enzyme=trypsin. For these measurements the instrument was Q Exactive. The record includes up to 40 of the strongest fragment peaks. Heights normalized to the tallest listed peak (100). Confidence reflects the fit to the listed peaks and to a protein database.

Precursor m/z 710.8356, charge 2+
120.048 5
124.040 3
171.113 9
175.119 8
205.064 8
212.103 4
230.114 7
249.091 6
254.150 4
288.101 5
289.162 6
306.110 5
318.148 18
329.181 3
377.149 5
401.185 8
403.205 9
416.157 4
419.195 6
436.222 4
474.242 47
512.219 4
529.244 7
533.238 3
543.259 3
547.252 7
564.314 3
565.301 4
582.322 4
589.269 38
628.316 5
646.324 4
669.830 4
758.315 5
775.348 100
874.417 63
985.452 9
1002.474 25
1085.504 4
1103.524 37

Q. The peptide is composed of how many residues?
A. Length: 12 residues.

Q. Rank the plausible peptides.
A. LGM[+15.9949]TQVWDANNR
Posterior probability: 0.99

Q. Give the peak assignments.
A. 171.113 = b2; 175.119 = y1; 205.064 = internal GM[+15.9949]; 212.103 = internal TQ-H2O; 230.114 = internal TQ; 249.091 = internal M[+15.9949]T; 254.150 = b3-CH4SO; 288.101 = internal GM[+15.9949]T-H2O; 289.162 = y2; 306.110 = internal GM[+15.9949]T; 318.148 = b3; 329.181 = internal TQV; 377.149 = internal M[+15.9949]TQ; 401.185 = b4-H2O; 403.205 = y3; 419.195 = b4; 474.242 = y4; 529.244 = b5-H2O; 543.259 = y9-H2O^2; 547.252 = b5; 582.322 = b6-CH4SO; 589.269 = y5; 628.316 = b6-H2O; 646.324 = b6; 758.315 = y6-NH3; 775.348 = y6; 874.417 = y7; 985.452 = y8-NH3; 1002.474 = y8; 1085.504 = y9-H2O; 1103.524 = y9

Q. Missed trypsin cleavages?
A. No site was missed.